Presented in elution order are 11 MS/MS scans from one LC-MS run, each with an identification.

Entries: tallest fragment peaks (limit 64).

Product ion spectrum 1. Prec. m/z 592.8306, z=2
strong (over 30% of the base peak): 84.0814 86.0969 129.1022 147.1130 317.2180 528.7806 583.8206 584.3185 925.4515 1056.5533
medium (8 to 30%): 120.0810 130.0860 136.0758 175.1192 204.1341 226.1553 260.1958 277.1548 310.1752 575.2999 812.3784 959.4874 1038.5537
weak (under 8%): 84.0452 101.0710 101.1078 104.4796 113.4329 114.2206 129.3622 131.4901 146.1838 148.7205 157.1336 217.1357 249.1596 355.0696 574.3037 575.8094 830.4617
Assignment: KPEEAEQLLK, near certain, 99%
Modified residues: none | Cleavages seen: 6 of 9 | Precursor neutral mass: 1183.647 Da
Assignments: 84.0452 imm E-18; 84.0814 imm K-17; 86.0969 imm L/I; 101.0710 imm Q; 101.1078 a1; 129.1022 y1-18; 130.0860 y1-17; 147.1130 y1; 226.1553 b2; 260.1958 y2; 528.7806 y9(2+); 583.8206 parent-18(2+); 584.3185 parent-17(2+); 812.3784 b7; 830.4617 y7; 925.4515 b8; 959.4874 y8; 1038.5537 b9; 1056.5533 y9

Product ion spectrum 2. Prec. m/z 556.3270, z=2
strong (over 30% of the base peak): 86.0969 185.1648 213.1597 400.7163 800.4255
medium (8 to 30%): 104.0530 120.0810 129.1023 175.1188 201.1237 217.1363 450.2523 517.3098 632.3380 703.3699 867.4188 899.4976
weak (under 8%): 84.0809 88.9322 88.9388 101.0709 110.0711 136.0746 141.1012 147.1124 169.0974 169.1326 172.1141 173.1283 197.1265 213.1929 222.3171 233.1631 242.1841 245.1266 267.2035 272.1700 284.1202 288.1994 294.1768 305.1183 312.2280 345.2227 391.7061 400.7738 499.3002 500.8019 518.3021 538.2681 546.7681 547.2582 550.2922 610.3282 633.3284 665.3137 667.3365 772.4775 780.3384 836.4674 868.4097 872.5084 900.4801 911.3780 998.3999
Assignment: VIVPADTAAVR, near certain, 99%
Modified residues: none | Cleavages seen: 7 of 10 | Precursor neutral mass: 1110.639 Da
Assignments: 86.0969 imm L/I; 141.1012 internal PA-28; 169.0974 internal PA; 169.1326 internal VP-28; 175.1188 y1; 185.1648 a2; 197.1265 internal VP; 213.1597 b2; 312.2280 b3; 345.2227 y3; 391.7061 y8-18(2+); 400.7163 y8(2+); 450.2523 y9(2+); 499.3002 y5-18; 517.3098 y5; 632.3380 y6; 703.3699 y7; 800.4255 y8; 899.4976 y9

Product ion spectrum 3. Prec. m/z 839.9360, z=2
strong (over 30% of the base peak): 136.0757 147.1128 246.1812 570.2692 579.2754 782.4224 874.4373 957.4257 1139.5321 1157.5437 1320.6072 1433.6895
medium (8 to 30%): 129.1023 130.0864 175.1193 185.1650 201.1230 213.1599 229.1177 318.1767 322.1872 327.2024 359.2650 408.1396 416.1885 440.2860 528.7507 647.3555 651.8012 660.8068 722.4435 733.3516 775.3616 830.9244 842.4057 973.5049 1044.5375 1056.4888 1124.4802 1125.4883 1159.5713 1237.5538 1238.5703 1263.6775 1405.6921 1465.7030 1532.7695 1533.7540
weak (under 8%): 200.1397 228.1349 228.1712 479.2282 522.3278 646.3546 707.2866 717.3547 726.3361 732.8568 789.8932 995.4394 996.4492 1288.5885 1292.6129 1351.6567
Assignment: DGSRPESLDVTYIVK, near certain, 99%
Modified residues: none | Cleavages seen: 9 of 14 | Precursor neutral mass: 1677.857 Da
Assignments: 129.1023 y1-18; 130.0864 y1-17; 136.0757 imm Y; 147.1128 y1; 185.1650 internal IV-28; 201.1230 internal SL; 213.1599 internal IV; 228.1712 y2-18; 229.1177 internal LD; 246.1812 y2; 359.2650 y3; 416.1885 b4; 522.3278 y4; 528.7507 b10(2+); 570.2692 b11-18(2+); 579.2754 b11(2+); 651.8012 b12-18(2+); 660.8068 b12(2+); 717.3547 b13(2+); 722.4435 y6; 782.4224 y14(2+); 830.9244 parent-18(2+); 842.4057 b8; 957.4257 b9; 1056.4888 b10; 1139.5321 b11-18; 1157.5437 b11; 1263.6775 y11; 1292.6129 a12; 1320.6072 b12; 1405.6921 a13; 1433.6895 b13; 1532.7695 b14

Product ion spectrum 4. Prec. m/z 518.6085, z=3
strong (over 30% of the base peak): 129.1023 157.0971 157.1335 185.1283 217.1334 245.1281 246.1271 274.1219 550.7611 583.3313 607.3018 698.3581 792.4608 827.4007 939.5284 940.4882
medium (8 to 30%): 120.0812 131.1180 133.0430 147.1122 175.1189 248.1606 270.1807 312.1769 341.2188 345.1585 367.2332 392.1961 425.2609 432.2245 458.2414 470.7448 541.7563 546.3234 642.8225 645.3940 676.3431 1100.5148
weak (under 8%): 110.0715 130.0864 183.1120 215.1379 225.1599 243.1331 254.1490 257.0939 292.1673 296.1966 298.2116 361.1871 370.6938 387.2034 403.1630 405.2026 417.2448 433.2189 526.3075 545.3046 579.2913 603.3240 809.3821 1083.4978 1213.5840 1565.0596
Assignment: GVIALC[Carbamidomethyl]LEDGTLHR, near certain, 99%
Modified residues: carbamidomethylation on C6 | Cleavages seen: 12 of 13 | Precursor neutral mass: 1552.804 Da
Assignments: 110.0715 imm H; 129.1023 a2; 133.0430 imm C(cam); 157.0971 b2; 157.1335 internal IA-28; 175.1189 y1; 185.1283 internal IA; 215.1379 internal TL; 243.1331 internal LE; 246.1271 internal LC[Carbamidomethyl]-28; 270.1807 b3; 274.1219 internal LC[Carbamidomethyl]; 292.1673 y5(2+); 298.2116 internal IAL; 312.1769 y2; 341.2188 b4; 345.1585 internal ALC[Carbamidomethyl]; 387.2034 internal LC[Carbamidomethyl]L; 403.1630 internal C[Carbamidomethyl]LE; 405.2026 y7-18(2+); 425.2609 y3; 458.2414 internal IALC[Carbamidomethyl]; 470.7448 y8(2+); 526.3075 y4; 541.7563 y9-18(2+); 550.7611 y9(2+); 583.3313 y5; 607.3018 y10(2+); 642.8225 y11(2+); 698.3581 y6; 809.3821 y7-18; 827.4007 y7; 940.4882 y8; 1083.4978 y9-17; 1100.5148 y9

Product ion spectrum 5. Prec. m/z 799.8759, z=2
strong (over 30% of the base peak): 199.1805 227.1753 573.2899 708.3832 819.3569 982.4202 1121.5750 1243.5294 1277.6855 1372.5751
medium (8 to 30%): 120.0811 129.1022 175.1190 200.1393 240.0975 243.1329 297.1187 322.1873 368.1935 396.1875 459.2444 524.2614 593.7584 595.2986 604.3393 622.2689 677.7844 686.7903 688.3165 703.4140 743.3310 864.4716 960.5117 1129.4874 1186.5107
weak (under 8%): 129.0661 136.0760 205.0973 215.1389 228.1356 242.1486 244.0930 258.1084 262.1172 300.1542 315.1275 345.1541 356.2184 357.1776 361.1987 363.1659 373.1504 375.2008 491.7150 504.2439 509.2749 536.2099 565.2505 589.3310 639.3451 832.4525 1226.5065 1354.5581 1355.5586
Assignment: LLEGGFYMDNHFR, near certain, 99%
Modified residues: none | Cleavages seen: 12 of 12 | Precursor neutral mass: 1597.737 Da
Assignments: 120.0811 imm F; 136.0760 imm Y; 175.1190 y1; 199.1805 a2; 205.0973 internal GF; 215.1389 internal LE-28; 227.1753 b2; 243.1329 internal LE; 244.0930 internal EGG; 262.1172 internal GGF; 300.1542 internal LEG; 322.1873 y2; 356.2184 b3; 357.1776 internal LEGG; 459.2444 y3; 491.7150 y7(2+); 565.2505 y8(2+); 573.2899 y4; 593.7584 y9(2+); 622.2689 y10(2+); 677.7844 y11-18(2+); 686.7903 y11(2+); 688.3165 y5; 743.3310 y12(2+); 819.3569 y6; 982.4202 y7; 1129.4874 y8; 1186.5107 y9; 1226.5065 y10-17; 1243.5294 y10; 1354.5581 y11-18; 1355.5586 y11-17; 1372.5751 y11

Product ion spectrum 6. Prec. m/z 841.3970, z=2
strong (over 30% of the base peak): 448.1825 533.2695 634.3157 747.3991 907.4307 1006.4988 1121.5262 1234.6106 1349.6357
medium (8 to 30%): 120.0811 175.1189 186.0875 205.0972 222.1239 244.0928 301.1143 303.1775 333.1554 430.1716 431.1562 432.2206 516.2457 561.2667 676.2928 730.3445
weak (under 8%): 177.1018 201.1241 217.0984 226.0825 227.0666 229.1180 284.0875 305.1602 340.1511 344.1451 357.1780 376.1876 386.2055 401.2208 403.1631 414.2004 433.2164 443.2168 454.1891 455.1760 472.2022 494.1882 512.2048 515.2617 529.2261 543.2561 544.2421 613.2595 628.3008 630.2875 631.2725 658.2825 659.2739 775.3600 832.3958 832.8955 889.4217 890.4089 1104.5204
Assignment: FGQDLDVC[Carbamidomethyl]LTTEQR, near certain, 99%
Modified residues: carbamidomethylation on C8 | Cleavages seen: 12 of 13 | Precursor neutral mass: 1680.779 Da
Assignments: 120.0811 imm F; 175.1189 y1; 177.1018 a2; 186.0875 internal GQ; 201.1241 internal DL-28; 205.0972 b2; 229.1180 internal DL; 244.0928 internal QD; 301.1143 internal GQD; 303.1775 y2; 305.1602 a3; 333.1554 b3; 344.1451 internal DLD; 357.1780 internal QDL; 414.2004 internal GQDL; 430.1716 b4-18; 431.1562 b4-17; 432.2206 y3; 443.2168 internal DLDV; 448.1825 b4; 472.2022 internal QDLD; 515.2617 y4-18; 516.2457 y4-17; 533.2695 y4; 543.2561 b5-18; 544.2421 b5-17; 561.2667 b5; 634.3157 y5; 658.2825 b6-18; 659.2739 b6-17; 676.2928 b6; 730.3445 y12-18(2+); 747.3991 y6; 775.3600 b7; 832.3958 parent-18(2+); 832.8955 parent-18(2+)+i; 889.4217 y7-18; 890.4089 y7-17; 907.4307 y7; 1006.4988 y8; 1121.5262 y9; 1234.6106 y10; 1349.6357 y11

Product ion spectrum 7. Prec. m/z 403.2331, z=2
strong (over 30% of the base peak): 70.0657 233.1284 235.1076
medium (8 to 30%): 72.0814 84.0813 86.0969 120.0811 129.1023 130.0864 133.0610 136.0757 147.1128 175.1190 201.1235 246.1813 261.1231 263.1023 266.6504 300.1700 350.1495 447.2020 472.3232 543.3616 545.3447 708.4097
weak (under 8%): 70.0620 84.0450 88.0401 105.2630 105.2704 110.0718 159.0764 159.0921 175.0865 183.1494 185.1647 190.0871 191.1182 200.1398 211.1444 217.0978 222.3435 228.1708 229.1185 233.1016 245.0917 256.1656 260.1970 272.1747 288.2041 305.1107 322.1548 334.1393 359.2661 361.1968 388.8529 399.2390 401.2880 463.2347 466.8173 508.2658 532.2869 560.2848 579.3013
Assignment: DFAALLR, near certain, 98%
Modified residues: none | Cleavages seen: 5 of 6 | Precursor neutral mass: 804.452 Da
Assignments: 86.0969 imm L/I; 88.0401 a1; 120.0811 imm F; 175.1190 y1; 235.1076 a2; 245.0917 b2-18; 256.1656 internal AAL; 263.1023 b2; 288.2041 y2; 334.1393 b3; 401.2880 y3; 472.3232 y4; 543.3616 y5

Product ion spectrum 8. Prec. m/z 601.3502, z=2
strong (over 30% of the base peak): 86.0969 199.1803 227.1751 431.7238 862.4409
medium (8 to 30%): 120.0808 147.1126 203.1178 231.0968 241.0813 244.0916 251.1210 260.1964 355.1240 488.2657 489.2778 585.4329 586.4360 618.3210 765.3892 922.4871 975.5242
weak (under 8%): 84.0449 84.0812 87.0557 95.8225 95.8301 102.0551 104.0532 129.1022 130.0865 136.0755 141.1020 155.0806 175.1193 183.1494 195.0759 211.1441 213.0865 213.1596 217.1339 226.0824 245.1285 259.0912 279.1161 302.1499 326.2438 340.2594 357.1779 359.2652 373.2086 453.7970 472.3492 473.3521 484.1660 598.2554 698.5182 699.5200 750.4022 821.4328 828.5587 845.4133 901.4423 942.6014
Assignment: IIIPFESNIR, near certain, 99%
Modified residues: none | Cleavages seen: 6 of 9 | Precursor neutral mass: 1200.686 Da
Assignments: 84.0449 imm E-18; 86.0969 imm L/I; 87.0557 imm N; 102.0551 imm E; 120.0808 imm F; 175.1193 y1; 183.1494 internal IP-28; 199.1803 a2; 211.1441 internal IP; 217.1339 internal PF-28; 227.1751 b2; 245.1285 internal PF; 340.2594 b3; 431.7238 y7(2+); 488.2657 y8(2+); 489.2778 y4; 618.3210 y5; 765.3892 y6; 845.4133 y7-17; 862.4409 y7; 975.5242 y8

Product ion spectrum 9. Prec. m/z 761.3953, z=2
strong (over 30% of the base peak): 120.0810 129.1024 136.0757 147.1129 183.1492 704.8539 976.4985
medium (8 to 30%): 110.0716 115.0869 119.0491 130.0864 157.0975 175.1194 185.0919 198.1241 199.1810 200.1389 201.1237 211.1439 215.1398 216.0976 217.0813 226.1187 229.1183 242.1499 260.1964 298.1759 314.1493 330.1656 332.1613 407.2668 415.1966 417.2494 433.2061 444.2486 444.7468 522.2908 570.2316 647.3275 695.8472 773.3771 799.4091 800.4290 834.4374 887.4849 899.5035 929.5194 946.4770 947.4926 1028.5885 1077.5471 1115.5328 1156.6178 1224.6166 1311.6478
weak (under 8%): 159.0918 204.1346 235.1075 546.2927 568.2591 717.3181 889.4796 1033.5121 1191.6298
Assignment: LPSFTPDEIDFIK, near certain, 99%
Modified residues: none | Cleavages seen: 9 of 12 | Precursor neutral mass: 1520.776 Da
Assignments: 120.0810 imm F; 129.1024 y1-18; 130.0864 y1-17; 147.1129 y1; 183.1492 a2; 211.1439 b2; 260.1964 y2; 298.1759 b3; 314.1493 internal PSF-18; 332.1613 internal PSF; 407.2668 y3; 433.2061 internal PSFT; 522.2908 y4; 546.2927 b5; 647.3275 y11-18(2+); 695.8472 y12-18(2+); 704.8539 y12(2+); 976.4985 y8; 1077.5471 y9; 1115.5328 b10; 1224.6166 y10; 1311.6478 y11

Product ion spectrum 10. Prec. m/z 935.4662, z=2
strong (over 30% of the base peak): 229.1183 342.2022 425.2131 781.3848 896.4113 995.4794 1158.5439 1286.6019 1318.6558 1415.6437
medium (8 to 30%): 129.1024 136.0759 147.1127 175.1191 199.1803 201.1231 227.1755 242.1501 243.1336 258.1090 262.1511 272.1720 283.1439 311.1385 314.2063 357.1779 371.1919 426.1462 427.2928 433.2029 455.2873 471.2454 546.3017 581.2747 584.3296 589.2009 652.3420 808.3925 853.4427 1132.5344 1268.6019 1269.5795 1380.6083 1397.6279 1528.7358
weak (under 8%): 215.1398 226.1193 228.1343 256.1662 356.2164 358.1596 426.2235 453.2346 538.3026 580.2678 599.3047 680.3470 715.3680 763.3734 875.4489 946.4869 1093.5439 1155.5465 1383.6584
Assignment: LDLLEQYVDENIYSR, near certain, 99%
Modified residues: none | Cleavages seen: 13 of 14 | Precursor neutral mass: 1868.918 Da
Assignments: 136.0759 imm Y; 175.1191 y1; 199.1803 internal LL-28; 201.1231 a2; 215.1398 internal LE-28; 227.1755 internal LL; 228.1343 internal NI; 229.1183 b2; 243.1336 internal LE; 258.1090 internal EQ; 262.1511 y2; 314.2063 a3; 342.2022 b3; 356.2164 internal LLE; 357.1779 internal ENI; 371.1919 internal LEQ; 425.2131 y3; 427.2928 a4; 455.2873 b4; 471.2454 internal DLLE; 538.3026 y4; 584.3296 b5; 652.3420 y5; 763.3734 y6-18; 781.3848 y6; 875.4489 b7; 896.4113 y7; 995.4794 y8; 1158.5439 y9; 1268.6019 y10-18; 1269.5795 y10-17; 1286.6019 y10; 1397.6279 y11-18; 1415.6437 y11; 1528.7358 y12

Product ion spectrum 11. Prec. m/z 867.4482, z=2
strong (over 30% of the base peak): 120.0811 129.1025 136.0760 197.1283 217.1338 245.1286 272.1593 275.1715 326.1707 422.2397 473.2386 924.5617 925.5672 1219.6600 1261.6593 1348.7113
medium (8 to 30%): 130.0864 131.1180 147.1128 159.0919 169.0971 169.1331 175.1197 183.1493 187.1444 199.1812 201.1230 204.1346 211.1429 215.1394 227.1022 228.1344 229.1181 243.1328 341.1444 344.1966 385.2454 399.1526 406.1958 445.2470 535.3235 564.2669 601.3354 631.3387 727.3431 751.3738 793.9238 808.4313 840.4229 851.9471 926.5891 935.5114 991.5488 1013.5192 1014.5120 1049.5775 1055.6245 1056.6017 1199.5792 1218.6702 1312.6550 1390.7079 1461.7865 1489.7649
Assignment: FPVEPDQLC[Carbamidomethyl]LIFAGK, near certain, 99%
Modified residues: carbamidomethylation on C9 | Cleavages seen: 11 of 14 | Precursor neutral mass: 1732.882 Da
Assignments: 120.0811 imm F; 129.1025 y1-18; 130.0864 y1-17; 147.1128 y1; 169.1331 internal PV-28; 197.1283 internal PV; 201.1230 internal VE-28; 204.1346 y2; 217.1338 a2; 227.1022 internal EP; 229.1181 internal VE; 245.1286 b2; 275.1715 y3; 326.1707 internal PVE; 341.1444 internal PDQ; 344.1966 b3; 422.2397 y4; 445.2470 a4; 473.2386 b4; 535.3235 y5; 631.3387 y11(2+); 727.3431 internal PDQLC[Carbamidomethyl]L; 793.9238 y14(2+); 808.4313 y7; 1049.5775 y9; 1199.5792 b10; 1261.6593 y11; 1312.6550 b11; 1390.7079 y12; 1489.7649 y13
Probable co-eluting peptide: SAIIEYMPLLAGQLGR/2 at m/z 866.48, with 175.1197 y1; 272.1593 b3; 385.2454 b4; 924.5617 y9; 1218.6702 y11

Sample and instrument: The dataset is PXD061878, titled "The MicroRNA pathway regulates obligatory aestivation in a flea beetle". Species sampled: Psylliodes chrysocephalus. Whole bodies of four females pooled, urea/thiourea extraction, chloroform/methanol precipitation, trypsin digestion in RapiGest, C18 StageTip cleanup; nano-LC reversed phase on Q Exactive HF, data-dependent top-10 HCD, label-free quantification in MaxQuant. Conditions of this sample: material: whole body, adult females (pool of 4). Protein digestion was performed with trypsin. Fragmented by HCD.